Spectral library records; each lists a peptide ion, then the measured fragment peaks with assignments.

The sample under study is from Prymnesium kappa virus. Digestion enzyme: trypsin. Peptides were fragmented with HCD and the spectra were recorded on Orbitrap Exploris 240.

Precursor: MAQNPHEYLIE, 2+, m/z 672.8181
130.0500 28 y1-H2O+
130.0683 21
136.0757 19 Imm-Y
148.0605 94 y1+
148.0749 7
175.0899 63 a2+
199.1810 14 int LI-CO
200.1035 10 int AQ
203.0833 29 b2+
207.1250 9 int PH-CO
227.1756 6 int LI
231.0967 8
235.1180 28 int PH
243.1089 6 int QN
261.1442 68 y2+
267.1091 11 int HE
277.1556 7 int YL
331.1455 18 b3+
364.1608 24 int PHE
404.6742 17 b7++
430.1713 7 int HEY
438.7045 8
445.1888 11 b4+
460.1942 7
472.2098 22
478.2038 9 int NPHE
486.2082 10 b8++
527.2272 22 int PHEY
528.7523 19
543.2560 11 int HEYL
589.2391 9
606.2589 7
612.3140 9
640.3093 32 int PHEYL
641.2867 9
677.3043 10
679.2943 12 b6+
724.3463 6
752.3052 15
753.3910 14 int PHEYLI
754.3595 16
769.3275 14
771.3564 7
780.3451 11 a7+
791.3186 17 b7-NH3+
803.3956 6 y6+
808.3414 49 b7+
809.3554 8
812.3657 7
840.3643 17
865.3880 16
882.4133 20
900.4468 16 y7+
943.4137 21 a8+
953.4503 23
954.3860 21 b8-NH3+
971.4031 89 b8+
984.4955 8
1039.4681 7
1056.4919 15 a9+
1066.4995 11
1067.4741 15 b9-NH3+
1084.4896 100 b9+
1113.5330 12
Match confidence: secure

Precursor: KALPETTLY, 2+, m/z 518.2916
120.0806 32
129.1024 33
130.0864 7
136.0756 100 Imm-Y
136.0884 5
147.1128 21
155.0822 11
158.0919 5
164.1071 26
165.0543 44
173.0917 38
173.1283 5
175.1193 14
182.0811 71 y1+
187.1438 24
197.1651 10
199.1089 4
201.0875 12
201.1228 6
215.1397 10
227.1028 8
230.0776 5
249.1604 9
256.1663 6
259.1403 4
260.1981 7
288.2004 8
289.2075 12
295.1665 10 y2+
295.2129 6 b3-H2O+
300.1531 4
310.1391 8 int PET-H2O
311.6786 5 b6-H2O++
313.2231 19 b3+
328.1502 9 int PET
353.2007 12
361.2447 18
362.2083 5 b7-H2O++
377.1475 11
393.1813 5
410.2784 4 b4+
411.1868 13
429.1967 14 int PETT
460.3147 7
476.2086 5
500.2937 5
515.3090 4
524.2713 10
539.3173 9 b5+
542.2821 10 int PETTL
570.3121 5
607.3774 5
622.3572 13 b6-H2O+
640.3639 6 b6+
705.4050 5
706.3029 7
722.4108 6
723.4058 31 b7-H2O+
741.4144 42 b7+
819.4089 4
820.3882 6
836.4583 19
843.5154 13
854.4946 10 b8+
Match confidence: secure